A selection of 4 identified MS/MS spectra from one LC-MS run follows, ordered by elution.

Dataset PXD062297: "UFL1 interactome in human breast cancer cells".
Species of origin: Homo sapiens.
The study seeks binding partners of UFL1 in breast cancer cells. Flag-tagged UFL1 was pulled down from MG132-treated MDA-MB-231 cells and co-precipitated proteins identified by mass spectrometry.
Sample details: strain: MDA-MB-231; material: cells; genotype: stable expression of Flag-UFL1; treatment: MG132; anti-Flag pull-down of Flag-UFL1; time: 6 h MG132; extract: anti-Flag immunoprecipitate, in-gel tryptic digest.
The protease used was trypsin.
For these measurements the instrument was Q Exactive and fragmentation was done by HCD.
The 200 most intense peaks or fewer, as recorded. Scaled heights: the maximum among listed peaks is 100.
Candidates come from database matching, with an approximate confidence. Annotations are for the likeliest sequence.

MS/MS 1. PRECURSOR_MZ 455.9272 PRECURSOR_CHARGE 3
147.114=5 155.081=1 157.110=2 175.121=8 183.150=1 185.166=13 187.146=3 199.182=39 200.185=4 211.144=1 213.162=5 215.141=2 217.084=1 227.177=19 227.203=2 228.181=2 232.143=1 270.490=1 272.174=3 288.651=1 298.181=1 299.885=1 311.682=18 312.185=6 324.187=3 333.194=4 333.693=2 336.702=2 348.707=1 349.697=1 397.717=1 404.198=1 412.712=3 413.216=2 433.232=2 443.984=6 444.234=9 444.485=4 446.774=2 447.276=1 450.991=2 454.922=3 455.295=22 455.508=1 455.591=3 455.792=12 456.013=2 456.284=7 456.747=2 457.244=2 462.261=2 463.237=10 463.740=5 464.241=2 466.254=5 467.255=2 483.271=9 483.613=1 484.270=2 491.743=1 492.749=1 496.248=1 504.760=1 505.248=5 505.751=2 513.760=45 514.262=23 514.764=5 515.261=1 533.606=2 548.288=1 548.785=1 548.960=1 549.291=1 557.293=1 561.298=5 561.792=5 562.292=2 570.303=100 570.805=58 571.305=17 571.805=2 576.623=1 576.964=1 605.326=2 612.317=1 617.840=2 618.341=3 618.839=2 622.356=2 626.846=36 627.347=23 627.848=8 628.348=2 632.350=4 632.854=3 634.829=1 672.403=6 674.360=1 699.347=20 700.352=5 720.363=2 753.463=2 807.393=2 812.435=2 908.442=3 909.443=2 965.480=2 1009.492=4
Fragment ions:
570.303,y10²⁺
570.805,y10²⁺ 13C
513.760,y9²⁺
199.182,a2
626.846,y11²⁺
514.262,y9²⁺ 13C
627.347,y11²⁺ 13C
227.177,b2
311.682,y5²⁺
571.305,y10²⁺ 13C2
463.237,y8²⁺
627.848,y11²⁺ 13C2
175.121,y1
312.185,y5²⁺ 13C
466.254,y4
505.248,y9-NH3²⁺
561.298,y10-H2O²⁺
514.764,y9²⁺ 13C2
463.740,y8²⁺ 13C
561.792,y10-NH3²⁺
200.185,a2 13C
1009.492,y9-NH3
908.442,y8-NH3
412.712,y7²⁺
187.146,int IT-CO
618.341,y11-H2O²⁺ 13C
807.393,y7-NH3
571.805,y10²⁺ 13C3
228.181,b2 13C
562.292,y10-NH3²⁺ 13C
617.840,y11-H2O²⁺
618.839,y11-H2O²⁺ 13C2
622.356,y5
464.241,y8²⁺ 13C2
505.751,y9-NH3²⁺ 13C
628.348,y11²⁺ 13C3
157.110,y1-H2O
215.141,int IT
909.443,y8-NH3 13C
720.363,y6-NH3
605.326,y5-NH3
413.216,y7²⁺ 13C
467.255,y4 13C
504.760,y9-H2O²⁺
404.198,y7-NH3²⁺
515.261,y9²⁺ 13C3
232.143,y2
Likeliest peptide: ILITTSDRPHGR
Reliability: high, 99%
Precursor error: +5.4 ppm
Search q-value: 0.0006
Precursor neutral mass: 1364.760 Da
Residues the ladder does not order: S6-D7, P9-H10

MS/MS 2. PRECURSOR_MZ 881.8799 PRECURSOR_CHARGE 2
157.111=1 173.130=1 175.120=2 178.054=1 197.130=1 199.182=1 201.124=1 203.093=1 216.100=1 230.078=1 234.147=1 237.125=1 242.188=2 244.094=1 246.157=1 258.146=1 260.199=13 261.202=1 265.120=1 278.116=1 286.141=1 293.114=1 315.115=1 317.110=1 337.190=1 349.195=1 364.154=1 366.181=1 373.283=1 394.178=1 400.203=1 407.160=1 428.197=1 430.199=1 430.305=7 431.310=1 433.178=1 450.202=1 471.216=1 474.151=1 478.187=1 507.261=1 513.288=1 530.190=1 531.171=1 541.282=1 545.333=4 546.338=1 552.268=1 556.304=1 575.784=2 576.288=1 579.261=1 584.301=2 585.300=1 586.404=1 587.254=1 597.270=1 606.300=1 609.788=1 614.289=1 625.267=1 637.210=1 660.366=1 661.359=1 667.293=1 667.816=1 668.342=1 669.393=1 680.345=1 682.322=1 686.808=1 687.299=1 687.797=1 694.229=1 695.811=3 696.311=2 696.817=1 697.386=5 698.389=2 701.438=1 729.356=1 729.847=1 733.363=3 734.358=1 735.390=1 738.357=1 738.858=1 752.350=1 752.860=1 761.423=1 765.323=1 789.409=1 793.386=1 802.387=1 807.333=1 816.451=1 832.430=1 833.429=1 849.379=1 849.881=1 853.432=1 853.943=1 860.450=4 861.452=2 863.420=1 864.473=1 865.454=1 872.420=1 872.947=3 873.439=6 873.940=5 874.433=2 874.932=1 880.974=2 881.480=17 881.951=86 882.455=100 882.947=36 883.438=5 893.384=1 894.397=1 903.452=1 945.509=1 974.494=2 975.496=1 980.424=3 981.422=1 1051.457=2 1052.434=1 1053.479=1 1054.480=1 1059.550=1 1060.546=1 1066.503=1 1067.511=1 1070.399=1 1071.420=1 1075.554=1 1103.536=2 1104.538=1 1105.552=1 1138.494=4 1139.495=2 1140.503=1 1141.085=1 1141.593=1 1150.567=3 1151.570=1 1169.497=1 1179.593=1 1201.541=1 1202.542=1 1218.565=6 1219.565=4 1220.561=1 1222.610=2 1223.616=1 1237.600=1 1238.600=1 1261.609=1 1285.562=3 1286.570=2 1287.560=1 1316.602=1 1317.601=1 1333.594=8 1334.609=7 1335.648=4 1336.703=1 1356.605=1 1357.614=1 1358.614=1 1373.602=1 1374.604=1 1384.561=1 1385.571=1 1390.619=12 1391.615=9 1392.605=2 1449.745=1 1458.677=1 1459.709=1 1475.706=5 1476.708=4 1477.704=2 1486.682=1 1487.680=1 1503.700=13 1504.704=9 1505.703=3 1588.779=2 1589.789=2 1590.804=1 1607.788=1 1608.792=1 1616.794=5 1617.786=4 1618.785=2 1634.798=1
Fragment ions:
1138.494,y10
980.424,y8
1285.562,y11
733.363,y6
1051.457,y9
1139.495,y10 13C
1286.570,y11 13C
1356.605,y12
394.178,y3
278.116,b3
893.384,y7
981.422,y8 13C
1357.614,y12 13C
407.160,b4
507.261,y4
1140.503,y10 13C2
234.147,y2
597.270,a6
765.323,b8-H2O
625.267,b6
1358.614,y12 13C2
Likeliest peptide: GGYEAFSASC(+57.02)PELC(+57.02)SK
Reliability: fairly high, 90%
Precursor error: +6.5 ppm
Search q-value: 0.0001
Precursor neutral mass: 1761.745 Da
Residues the ladder does not order: G1-Y3, P11-E12, S15-K16
Likely co-fragmented peptide: RGPC(+57.02)IIYNEDNGIIK, charge 2, m/z 881.46; its peaks: y2 260.199, y3 373.283, y4 430.305, b4 471.216, b5 584.301, b6 697.386, b7 860.450, b8 974.494, b9 1103.536, b10 1218.565

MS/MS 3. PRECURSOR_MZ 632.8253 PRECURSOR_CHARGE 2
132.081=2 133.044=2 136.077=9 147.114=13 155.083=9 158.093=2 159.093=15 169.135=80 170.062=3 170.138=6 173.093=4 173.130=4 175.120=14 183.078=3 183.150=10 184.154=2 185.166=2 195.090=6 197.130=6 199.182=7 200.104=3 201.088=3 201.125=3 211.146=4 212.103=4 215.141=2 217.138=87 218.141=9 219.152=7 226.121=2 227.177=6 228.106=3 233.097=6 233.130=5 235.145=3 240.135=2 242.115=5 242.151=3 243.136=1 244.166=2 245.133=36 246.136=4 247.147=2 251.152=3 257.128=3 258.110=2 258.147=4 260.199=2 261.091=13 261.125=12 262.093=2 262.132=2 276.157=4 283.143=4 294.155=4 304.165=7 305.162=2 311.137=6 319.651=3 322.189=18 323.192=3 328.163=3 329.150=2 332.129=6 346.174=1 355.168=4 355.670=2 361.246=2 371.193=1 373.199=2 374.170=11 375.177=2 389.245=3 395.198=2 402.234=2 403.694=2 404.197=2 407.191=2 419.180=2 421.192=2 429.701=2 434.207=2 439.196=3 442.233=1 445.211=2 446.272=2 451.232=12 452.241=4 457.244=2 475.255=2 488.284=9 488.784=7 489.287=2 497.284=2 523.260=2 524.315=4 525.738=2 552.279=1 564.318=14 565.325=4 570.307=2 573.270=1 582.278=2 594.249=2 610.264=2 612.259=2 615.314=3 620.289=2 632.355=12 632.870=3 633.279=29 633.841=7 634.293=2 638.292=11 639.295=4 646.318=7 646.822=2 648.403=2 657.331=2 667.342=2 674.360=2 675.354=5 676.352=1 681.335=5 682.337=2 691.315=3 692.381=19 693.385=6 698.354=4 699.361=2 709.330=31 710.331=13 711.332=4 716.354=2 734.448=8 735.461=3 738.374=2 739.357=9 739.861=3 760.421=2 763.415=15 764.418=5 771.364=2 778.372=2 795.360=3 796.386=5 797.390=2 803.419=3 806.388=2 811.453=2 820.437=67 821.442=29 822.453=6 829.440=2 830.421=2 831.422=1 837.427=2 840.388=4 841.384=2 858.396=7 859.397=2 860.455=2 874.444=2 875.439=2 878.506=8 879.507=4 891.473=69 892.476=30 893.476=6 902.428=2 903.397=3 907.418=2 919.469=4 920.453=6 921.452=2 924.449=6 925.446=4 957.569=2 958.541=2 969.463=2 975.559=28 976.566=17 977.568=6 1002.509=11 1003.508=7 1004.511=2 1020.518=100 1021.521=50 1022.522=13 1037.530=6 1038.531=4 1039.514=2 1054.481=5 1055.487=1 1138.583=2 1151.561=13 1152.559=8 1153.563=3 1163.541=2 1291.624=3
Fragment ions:
1020.518,y9
217.138,a2
891.473,y8
820.437,y7
1021.521,y9 13C
245.133,b2
892.476,y8 13C
821.442,y7 13C
692.381,y5
322.189,y2
763.415,y6
564.318,y4
175.120,y1
1151.561,y10
261.091,int ME
1022.522,y9 13C2
451.232,y3
1002.509,y9-H2O
218.141,a2 13C
1152.559,y10 13C
1003.508,y9-H2O 13C
822.453,y7 13C2
332.129,int MEA
893.476,y8 13C2
233.097,int ME-CO
693.385,y5 13C
675.354,y5-NH3
764.418,y6 13C
173.093,int EA-CO
246.136,b2 13C
565.325,y4 13C
242.151,int QI
183.078,int EA-H2O
201.088,int EA
328.163,int AGAQ
257.128,int GAQ
1153.563,y10 13C2
200.104,int AQ
323.192,y2 13C
874.444,y8-NH3
445.211,b4
158.093,y1-NH3
215.141,int IE-CO
258.110,int EAG
875.439,y8-NH3 13C
329.150,int EAGA
1004.511,y9-H2O 13C2
305.162,y2-NH3
674.360,y5-H2O
434.207,y3-NH3
262.093,int ME 13C
243.136,int IE
573.270,b6
371.193,int QIE
442.233,int AQIE
676.352,y5-NH3 13C
Likeliest peptide: LMEAGAQIEFR
Reliability: high, 99%
Precursor error: +6.2 ppm
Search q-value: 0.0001
Precursor neutral mass: 1263.636 Da
Residues the ladder does not order: none
Likely co-fragmented peptide: GHVTQDAPIPGSPLYTIK, charge 3, m/z 632.01; its peaks: y1 147.114, b2 195.090, y2 260.199, y3 361.246, y4 524.315, b6 638.292, b7 709.330, y6 734.448, b8 806.388, y8 878.506, b9 919.469, y9 975.559

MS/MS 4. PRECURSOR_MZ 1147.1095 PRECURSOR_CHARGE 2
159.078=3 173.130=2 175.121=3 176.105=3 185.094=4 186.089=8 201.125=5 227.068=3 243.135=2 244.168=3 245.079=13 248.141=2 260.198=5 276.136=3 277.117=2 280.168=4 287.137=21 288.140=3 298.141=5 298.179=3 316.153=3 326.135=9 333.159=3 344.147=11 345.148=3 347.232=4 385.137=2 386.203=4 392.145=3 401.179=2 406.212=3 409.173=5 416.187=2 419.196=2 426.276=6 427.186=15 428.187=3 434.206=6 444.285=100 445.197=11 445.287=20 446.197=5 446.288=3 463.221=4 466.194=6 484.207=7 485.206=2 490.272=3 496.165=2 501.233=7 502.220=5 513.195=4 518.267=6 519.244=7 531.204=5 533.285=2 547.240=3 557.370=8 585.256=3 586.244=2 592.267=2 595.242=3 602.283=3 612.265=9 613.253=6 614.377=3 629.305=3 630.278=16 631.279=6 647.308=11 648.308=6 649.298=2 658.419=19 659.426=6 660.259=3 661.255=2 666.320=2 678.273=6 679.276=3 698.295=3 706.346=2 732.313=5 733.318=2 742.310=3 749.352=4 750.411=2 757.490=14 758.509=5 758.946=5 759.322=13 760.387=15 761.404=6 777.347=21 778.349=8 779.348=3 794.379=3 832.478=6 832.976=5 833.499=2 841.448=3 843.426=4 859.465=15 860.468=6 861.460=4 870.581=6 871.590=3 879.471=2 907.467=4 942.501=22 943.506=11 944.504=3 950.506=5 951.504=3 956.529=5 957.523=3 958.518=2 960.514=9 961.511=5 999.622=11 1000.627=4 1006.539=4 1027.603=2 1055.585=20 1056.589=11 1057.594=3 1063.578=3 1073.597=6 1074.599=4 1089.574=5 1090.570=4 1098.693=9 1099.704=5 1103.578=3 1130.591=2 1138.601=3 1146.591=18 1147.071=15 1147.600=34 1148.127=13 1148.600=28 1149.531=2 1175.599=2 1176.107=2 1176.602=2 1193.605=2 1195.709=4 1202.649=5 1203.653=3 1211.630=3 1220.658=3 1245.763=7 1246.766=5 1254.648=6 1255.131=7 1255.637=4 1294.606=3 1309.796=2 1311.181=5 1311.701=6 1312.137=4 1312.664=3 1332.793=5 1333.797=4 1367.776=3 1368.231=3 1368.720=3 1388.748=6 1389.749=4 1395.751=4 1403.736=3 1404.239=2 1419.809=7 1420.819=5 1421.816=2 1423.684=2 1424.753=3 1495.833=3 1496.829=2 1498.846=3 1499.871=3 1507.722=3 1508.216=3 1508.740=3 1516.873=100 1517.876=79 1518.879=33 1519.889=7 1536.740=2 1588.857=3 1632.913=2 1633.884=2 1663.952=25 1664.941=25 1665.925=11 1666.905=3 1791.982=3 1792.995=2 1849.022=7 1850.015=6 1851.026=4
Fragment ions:
444.285,y4
1516.873,y14
1517.876,y14 13C
1518.879,y14 13C2
1664.941,y15 13C
1663.952,y15
287.137,int TGQ
777.347,b7
445.287,y4 13C
658.419,y6
630.278,b6
427.186,b4-H2O
757.490,y7
245.079,b2
344.147,b3
445.197,b4
999.622,y9
647.308,int PSSFVE
612.265,b6-H2O
326.135,b3-H2O
1098.693,y10
557.370,y5
778.349,b7 13C
186.089,int GQ
1245.763,y11
1519.889,y14 13C3
484.207,b5-H2O
1419.809,y13
1849.022,y17
1850.015,y17 13C
659.426,y6 13C
648.308,int PSSFVE 13C
832.478,y15²⁺
870.581,y8
426.276,y4-H2O
1073.597,y20-H2O²⁺
631.279,b6 13C
613.253,b6-NH3
434.206,int TGQF
518.267,int PSSFV
446.197,b4 13C
1332.793,y12
260.198,y2
201.125,int VT
832.976,y15²⁺ 13C
1246.766,y11 13C
502.220,b5
1420.819,y13 13C
1099.704,y10 13C
758.946,y14²⁺
1000.627,y9 13C
347.232,y3
1333.797,y12 13C
280.168,int IPS-H2O
1851.026,y17 13C2
749.352,a7
185.094,int PS
463.221,int SFVE
1498.846,y14-H2O
428.187,b4-H2O 13C
298.179,int IPS
227.068,b2-H2O
602.283,a6
159.078,int TG
288.140,int TGQ 13C
871.590,y8 13C
333.159,int GQF
1499.871,y14-NH3
316.153,a3
1138.601,precursor-NH3²⁺
614.377,y11-H2O²⁺
779.348,b7 13C2
1294.606,b12
1508.740,a14
276.136,int QF
1791.982,y16
446.288,y4 13C2
345.148,b3 13C
173.130,int VT-CO
243.135,int EI
419.196,int FPSS
1792.995,y16 13C
248.141,int QF-CO
1421.816,y13 13C2
485.206,b5-H2O 13C
1536.740,b14
Likeliest peptide: EDVTGQFPSSFVEIVTIPSLK
Reliability: high, 99%
Precursor error: +6.8 ppm
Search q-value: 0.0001
Precursor neutral mass: 2292.204 Da
Residues the ladder does not order: E1-D2, L20-K21